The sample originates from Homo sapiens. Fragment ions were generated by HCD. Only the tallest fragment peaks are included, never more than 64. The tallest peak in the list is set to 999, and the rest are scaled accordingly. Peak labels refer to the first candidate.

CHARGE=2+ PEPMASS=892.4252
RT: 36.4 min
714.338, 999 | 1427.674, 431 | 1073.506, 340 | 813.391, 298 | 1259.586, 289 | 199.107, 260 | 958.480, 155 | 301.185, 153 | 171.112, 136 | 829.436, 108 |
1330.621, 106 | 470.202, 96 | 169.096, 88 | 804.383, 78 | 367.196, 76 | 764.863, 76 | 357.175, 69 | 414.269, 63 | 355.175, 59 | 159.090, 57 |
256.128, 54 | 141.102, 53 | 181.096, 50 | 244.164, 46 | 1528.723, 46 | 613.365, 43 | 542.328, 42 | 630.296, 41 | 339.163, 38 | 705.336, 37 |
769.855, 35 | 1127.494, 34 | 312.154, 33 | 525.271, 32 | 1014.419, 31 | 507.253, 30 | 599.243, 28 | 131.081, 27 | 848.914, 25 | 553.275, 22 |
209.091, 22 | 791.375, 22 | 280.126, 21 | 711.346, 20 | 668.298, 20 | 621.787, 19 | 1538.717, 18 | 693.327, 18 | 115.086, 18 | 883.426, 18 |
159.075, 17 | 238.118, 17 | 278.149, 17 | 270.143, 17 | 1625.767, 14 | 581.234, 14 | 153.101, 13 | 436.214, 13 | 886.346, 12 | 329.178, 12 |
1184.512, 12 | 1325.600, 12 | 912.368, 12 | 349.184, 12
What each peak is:
244.16: y2
301.19: y3
414.27: y4
542.33: y5
613.37: y6
829.44: y8
958.48: y9
1073.51: y10
1259.59: y11
630.30: y11++
1330.62: y12
1427.67: y13
714.34: y13++
1528.72: y14
764.86: y14++
1625.77: y15
813.39: y15++
848.91: y16++
159.08: b2
256.13: b3
357.18: b4
711.35: b7
621.79: y11-NH3++
705.34: y13-H2O++
804.38: y15-H2O++
238.12: b3-H2O
339.16: b4-H2O
436.21: b5-H2O
507.25: b6-H2O
693.33: b7-H2O
131.08: a2
329.18: a4
883.43: precursor-H2O++
141.10: internal AP-CO
169.10: internal AP
171.11: internal IG
181.10: internal PT-H2O
199.11: internal PT
270.14: internal APT
355.18: internal PAW
367.20: internal APTP
470.20: internal PAWD
553.28: internal PTPAW
599.24: internal PAWDE
668.30: internal PTPAWD
159.09: imm. W
Possible sequences:
1. SAPTPAWDEDTAQIGPK [99%]
PTMs: none; Chemical formula: C78H118N20O28; Cleavages seen: 14 of 16; Protein match: Zinc finger protein 692 (ZNF692, Q9BU19); Observed mass: 1782.836 Da